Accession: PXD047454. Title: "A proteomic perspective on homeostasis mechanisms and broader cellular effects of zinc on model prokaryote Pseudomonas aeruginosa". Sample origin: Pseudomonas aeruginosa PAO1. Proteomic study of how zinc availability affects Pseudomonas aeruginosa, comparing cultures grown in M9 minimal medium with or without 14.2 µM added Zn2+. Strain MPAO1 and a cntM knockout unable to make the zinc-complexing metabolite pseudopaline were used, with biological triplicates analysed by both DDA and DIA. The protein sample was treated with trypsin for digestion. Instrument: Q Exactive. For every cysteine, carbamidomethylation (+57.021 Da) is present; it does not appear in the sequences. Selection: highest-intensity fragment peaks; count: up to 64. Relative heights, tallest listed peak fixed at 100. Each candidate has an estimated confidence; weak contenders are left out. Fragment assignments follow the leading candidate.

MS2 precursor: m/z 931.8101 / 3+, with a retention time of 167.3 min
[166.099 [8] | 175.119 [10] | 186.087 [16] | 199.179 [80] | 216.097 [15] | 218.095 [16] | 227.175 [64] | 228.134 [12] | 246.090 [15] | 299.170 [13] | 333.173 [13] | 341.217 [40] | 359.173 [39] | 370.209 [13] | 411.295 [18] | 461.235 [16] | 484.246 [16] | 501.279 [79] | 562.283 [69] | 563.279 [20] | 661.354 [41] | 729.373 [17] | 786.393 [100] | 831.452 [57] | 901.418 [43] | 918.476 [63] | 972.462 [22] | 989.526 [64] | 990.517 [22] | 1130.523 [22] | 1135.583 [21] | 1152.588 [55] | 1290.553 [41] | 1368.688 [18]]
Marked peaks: y3 +GEK at 333.17, y4 +Q at 461.24, y5 +T at 562.28, y6 +V at 661.35, y8 +GL at 831.45, y9 +S at 918.48, y10 +A at 989.53, y11 +Y at 1152.59, b2 +II at 227.18, b3 +N at 341.22, a2 at 199.18, internal NA at 186.09, internal SQ at 216.10, internal IN at 228.13, internal INA at 299.17, internal INAA at 370.21
Peptide candidates:
* IINAATDEVKEIESQYASGLVTQGEK: highly likely
PTMs: none
Formula: C120H197N31O45
Monoisotopic mass: 2792.4080 Da
Backbone bonds with an ion: 10 of 25
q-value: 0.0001
Protein match: DNA-directed RNA polymerase subunit beta' (rpoC, Q9HWC9)
Neutral mass: 2792.408 Da
Residues whose order the peaks leave open: A4-Q15, G19-L20, G24-K26